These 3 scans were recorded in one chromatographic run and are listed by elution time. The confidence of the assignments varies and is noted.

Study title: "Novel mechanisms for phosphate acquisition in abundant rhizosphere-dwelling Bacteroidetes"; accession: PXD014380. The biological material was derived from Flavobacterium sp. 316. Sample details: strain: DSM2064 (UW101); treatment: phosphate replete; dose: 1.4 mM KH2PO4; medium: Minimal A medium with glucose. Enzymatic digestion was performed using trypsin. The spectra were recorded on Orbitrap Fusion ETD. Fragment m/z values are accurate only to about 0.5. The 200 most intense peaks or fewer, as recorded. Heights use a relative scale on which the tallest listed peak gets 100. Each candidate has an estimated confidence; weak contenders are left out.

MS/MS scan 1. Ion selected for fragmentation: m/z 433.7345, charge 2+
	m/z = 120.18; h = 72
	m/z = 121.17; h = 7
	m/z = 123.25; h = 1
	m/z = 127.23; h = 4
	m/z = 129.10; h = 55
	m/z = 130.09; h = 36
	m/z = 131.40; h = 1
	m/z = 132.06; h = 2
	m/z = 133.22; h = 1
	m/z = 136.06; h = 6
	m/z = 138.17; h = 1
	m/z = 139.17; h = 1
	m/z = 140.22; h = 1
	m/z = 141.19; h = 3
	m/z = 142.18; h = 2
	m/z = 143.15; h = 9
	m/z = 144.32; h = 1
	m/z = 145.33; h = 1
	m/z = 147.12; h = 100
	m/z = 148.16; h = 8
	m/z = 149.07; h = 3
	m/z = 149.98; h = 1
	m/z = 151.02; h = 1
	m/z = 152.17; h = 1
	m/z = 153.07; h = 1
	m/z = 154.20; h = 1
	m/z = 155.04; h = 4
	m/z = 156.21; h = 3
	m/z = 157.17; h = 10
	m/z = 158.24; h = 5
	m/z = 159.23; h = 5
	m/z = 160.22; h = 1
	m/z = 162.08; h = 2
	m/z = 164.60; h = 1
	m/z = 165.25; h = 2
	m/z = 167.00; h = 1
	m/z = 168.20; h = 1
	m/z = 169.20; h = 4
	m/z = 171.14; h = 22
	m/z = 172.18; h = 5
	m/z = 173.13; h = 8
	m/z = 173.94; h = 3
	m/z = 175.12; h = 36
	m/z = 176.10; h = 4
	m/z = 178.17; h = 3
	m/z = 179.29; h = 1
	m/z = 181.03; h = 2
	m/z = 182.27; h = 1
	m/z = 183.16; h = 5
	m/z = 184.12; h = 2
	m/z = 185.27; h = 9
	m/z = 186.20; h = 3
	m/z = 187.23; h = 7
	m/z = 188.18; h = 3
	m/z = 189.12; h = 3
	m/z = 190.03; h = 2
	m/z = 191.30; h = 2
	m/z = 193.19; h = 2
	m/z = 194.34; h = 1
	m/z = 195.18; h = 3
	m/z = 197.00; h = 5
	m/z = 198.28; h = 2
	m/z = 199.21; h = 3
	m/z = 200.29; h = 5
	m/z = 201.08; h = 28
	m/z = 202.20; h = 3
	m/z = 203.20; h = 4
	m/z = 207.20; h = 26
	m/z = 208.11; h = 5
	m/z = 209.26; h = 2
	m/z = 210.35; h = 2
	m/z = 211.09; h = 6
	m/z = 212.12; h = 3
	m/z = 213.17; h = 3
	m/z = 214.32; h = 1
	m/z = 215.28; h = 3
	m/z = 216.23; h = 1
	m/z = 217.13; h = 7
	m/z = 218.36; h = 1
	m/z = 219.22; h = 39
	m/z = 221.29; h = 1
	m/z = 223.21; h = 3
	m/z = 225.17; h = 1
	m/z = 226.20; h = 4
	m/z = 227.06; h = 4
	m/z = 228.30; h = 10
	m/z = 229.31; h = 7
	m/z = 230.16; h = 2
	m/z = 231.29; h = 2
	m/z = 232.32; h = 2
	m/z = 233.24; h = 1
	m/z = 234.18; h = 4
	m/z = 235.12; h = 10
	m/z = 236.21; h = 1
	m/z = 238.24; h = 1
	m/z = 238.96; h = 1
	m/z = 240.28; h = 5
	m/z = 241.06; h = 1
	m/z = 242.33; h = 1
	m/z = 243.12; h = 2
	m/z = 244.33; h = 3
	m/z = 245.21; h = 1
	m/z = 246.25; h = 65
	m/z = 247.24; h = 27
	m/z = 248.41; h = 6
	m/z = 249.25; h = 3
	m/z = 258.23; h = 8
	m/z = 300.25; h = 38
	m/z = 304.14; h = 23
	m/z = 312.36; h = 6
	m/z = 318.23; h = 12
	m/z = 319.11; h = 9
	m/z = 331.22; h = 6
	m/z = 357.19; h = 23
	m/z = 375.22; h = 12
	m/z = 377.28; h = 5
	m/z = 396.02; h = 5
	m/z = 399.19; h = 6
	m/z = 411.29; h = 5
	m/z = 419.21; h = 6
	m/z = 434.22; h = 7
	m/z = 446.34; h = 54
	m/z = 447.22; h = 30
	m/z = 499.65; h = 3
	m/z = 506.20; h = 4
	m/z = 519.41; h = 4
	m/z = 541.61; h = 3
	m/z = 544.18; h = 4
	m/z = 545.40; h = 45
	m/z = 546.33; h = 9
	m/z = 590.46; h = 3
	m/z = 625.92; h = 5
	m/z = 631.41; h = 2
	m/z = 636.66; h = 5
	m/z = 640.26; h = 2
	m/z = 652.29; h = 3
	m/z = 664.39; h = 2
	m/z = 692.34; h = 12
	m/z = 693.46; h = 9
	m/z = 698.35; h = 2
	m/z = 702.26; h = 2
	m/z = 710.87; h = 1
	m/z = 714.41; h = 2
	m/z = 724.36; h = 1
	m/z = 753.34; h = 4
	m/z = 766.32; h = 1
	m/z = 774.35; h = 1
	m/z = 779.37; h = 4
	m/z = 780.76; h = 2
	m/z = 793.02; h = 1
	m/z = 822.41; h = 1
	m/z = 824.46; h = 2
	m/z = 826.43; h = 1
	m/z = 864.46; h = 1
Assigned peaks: 120.18: Imm-F, 129.10: y1-H2O, 147.12: y1 or a2, 157.17: b2-H2O, 175.12: b2, 228.30: y2-H2O, 246.25: y2, 304.14: b3-H2O, 357.19: y3-H2O, 375.22: y3, 446.34: y4, 545.40: y5, 546.33: y5 iso1, 692.34: y6 or a7
Best hit: SSFVAEVK (confident)
Chemical formula: C39H63N9O13 | Error: -0.1 ppm | Intensity explained: 44%

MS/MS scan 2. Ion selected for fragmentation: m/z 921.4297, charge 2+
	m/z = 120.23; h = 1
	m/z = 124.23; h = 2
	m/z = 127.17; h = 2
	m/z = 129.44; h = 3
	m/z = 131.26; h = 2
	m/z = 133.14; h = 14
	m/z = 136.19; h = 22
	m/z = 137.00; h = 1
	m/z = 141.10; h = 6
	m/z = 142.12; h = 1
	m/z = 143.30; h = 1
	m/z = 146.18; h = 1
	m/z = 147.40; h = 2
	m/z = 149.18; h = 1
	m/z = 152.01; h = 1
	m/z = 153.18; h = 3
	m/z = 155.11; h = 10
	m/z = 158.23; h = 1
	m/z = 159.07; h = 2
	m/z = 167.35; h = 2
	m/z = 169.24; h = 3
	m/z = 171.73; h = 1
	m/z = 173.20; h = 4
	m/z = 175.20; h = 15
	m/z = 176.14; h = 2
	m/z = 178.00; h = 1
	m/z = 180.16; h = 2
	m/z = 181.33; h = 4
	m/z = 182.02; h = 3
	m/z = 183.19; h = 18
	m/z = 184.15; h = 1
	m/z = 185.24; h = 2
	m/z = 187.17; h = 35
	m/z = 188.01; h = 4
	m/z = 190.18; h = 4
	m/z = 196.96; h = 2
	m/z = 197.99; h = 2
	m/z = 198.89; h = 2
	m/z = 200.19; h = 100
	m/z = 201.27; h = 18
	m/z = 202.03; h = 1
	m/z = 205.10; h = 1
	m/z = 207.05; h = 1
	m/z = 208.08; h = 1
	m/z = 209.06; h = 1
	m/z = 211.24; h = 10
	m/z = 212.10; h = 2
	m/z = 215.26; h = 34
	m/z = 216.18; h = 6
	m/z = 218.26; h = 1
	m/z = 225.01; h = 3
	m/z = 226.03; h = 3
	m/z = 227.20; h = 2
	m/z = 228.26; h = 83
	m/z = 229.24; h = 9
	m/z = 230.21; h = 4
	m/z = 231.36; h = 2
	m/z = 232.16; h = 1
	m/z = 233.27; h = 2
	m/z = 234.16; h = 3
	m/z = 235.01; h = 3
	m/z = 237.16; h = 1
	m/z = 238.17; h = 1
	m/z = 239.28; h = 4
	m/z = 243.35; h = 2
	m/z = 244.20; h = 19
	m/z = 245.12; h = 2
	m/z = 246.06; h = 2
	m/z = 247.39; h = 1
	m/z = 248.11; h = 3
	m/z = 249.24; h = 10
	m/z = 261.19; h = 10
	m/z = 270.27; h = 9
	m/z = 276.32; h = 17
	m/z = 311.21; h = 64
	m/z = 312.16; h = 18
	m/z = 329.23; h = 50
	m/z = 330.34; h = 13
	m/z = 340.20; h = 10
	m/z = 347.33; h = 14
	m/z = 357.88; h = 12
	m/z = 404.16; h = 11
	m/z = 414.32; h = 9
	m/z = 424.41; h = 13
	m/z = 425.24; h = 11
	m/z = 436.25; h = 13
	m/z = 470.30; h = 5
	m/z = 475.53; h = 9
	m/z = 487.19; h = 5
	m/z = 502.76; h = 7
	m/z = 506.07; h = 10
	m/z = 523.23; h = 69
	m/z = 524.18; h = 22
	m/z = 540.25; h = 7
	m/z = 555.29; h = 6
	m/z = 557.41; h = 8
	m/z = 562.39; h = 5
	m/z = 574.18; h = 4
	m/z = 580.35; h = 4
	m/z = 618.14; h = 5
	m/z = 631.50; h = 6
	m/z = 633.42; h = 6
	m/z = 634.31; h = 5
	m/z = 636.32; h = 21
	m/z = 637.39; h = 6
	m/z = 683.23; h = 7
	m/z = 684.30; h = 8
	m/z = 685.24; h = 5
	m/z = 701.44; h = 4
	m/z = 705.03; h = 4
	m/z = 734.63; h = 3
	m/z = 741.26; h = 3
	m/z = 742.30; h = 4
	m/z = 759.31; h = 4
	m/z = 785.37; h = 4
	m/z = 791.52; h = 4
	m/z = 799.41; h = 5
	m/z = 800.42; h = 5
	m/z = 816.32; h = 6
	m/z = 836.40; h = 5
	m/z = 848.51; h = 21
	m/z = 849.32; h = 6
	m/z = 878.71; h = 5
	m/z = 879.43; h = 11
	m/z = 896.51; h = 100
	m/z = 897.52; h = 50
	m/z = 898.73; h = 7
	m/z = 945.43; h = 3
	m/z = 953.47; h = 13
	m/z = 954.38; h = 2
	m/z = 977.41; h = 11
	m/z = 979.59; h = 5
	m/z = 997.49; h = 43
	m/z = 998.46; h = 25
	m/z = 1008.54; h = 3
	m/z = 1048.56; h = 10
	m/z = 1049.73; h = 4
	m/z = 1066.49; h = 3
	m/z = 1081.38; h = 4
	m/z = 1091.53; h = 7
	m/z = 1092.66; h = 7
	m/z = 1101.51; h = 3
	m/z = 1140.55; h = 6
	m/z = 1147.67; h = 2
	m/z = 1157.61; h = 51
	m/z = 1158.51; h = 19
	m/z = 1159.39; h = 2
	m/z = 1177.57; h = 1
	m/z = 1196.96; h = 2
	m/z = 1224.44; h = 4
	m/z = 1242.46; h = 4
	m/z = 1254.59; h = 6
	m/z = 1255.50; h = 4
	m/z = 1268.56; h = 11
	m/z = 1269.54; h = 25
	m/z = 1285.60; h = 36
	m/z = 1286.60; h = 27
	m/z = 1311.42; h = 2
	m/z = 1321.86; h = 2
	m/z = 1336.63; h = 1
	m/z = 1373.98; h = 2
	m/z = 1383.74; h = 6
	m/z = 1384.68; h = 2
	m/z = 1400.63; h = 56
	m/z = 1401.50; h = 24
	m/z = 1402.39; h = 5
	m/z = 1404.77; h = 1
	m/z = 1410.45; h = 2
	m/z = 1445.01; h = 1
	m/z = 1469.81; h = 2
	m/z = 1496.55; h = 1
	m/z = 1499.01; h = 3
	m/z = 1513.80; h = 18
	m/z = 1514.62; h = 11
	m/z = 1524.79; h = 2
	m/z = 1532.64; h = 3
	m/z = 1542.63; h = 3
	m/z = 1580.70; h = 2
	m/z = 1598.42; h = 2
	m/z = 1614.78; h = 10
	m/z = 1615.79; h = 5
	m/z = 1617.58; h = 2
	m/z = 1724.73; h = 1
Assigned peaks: nothing assigned
Best hit: not identified

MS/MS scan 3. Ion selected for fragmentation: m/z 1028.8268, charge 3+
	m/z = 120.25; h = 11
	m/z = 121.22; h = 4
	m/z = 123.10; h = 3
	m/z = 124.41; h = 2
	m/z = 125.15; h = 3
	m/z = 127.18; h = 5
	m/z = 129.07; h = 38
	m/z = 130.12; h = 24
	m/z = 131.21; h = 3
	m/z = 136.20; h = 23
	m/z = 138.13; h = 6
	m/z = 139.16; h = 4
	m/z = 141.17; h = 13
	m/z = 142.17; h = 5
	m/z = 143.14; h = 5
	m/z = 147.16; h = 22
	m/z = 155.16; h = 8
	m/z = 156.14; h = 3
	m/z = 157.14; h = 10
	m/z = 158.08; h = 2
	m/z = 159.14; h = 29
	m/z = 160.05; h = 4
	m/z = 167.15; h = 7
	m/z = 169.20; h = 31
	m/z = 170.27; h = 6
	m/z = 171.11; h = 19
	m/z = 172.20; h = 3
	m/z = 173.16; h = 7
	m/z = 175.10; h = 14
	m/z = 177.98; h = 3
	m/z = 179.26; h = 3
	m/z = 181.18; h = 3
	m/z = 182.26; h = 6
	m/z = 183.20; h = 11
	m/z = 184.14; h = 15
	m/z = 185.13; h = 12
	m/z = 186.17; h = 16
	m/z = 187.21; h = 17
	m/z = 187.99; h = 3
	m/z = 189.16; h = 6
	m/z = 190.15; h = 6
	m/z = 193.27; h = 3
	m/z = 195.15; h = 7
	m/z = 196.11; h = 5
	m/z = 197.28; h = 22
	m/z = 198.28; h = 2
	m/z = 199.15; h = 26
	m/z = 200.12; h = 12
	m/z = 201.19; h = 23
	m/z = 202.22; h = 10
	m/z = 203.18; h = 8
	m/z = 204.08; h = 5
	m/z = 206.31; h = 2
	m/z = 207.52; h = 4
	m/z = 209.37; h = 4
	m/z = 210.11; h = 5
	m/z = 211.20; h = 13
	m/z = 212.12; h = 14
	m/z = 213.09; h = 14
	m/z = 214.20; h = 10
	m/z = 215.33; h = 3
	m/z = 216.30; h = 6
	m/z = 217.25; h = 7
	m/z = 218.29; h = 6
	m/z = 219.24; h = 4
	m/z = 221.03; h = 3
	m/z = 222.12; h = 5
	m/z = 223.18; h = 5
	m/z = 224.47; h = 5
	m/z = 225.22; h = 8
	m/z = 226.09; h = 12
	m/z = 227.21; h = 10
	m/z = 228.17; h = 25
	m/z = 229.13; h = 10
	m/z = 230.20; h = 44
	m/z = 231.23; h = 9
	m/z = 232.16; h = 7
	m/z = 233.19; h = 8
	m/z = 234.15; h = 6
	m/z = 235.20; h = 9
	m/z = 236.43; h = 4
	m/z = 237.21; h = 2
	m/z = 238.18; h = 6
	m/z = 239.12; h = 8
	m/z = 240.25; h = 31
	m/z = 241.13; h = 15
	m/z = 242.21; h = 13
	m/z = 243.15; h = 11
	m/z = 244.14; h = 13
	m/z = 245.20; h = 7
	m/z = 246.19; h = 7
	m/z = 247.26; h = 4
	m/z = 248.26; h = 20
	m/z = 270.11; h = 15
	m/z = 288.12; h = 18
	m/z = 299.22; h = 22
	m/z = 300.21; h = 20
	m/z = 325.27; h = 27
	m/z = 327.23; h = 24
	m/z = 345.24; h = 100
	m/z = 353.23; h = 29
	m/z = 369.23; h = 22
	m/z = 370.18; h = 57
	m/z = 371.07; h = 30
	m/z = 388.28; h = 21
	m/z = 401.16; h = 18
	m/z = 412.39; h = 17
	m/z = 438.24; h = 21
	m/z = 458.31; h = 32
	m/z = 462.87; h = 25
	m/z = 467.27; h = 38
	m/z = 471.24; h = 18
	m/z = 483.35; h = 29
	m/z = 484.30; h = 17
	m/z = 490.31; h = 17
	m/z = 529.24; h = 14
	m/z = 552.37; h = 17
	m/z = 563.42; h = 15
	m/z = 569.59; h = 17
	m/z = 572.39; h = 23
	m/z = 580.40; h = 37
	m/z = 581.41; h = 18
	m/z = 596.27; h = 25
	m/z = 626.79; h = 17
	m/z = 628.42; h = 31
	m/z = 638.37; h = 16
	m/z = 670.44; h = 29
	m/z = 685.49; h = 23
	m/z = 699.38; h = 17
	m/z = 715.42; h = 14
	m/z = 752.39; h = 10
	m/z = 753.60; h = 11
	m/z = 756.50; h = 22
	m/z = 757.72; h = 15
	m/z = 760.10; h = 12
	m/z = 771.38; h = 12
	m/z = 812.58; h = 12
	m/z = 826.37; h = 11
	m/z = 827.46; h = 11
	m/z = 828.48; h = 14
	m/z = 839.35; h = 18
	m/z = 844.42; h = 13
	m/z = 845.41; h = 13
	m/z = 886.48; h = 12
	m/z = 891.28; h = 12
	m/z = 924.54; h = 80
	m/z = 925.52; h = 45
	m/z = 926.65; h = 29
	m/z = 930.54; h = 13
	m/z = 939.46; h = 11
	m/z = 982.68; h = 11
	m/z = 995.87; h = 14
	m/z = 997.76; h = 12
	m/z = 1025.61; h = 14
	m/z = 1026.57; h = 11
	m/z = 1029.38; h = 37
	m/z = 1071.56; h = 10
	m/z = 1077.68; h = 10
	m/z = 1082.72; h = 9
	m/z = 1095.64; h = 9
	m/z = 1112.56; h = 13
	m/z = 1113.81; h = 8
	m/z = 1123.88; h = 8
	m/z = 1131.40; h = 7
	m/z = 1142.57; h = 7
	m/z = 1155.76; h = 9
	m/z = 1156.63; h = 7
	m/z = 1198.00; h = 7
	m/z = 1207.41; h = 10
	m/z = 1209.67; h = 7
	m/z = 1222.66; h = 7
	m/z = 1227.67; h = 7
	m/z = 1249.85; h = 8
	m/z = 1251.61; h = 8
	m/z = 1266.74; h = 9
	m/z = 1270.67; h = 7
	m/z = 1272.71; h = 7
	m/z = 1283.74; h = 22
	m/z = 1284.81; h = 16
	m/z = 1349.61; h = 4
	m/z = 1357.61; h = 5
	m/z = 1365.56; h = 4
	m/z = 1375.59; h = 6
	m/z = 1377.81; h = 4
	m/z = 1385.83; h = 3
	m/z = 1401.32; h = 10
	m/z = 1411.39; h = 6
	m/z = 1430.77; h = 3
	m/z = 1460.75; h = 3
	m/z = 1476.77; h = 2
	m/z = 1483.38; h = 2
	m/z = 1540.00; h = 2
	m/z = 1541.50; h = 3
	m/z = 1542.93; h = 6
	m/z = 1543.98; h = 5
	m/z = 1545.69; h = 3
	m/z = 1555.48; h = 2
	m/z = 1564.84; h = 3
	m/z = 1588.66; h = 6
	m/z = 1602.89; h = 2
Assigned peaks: nothing assigned
Best hit: no peptide assigned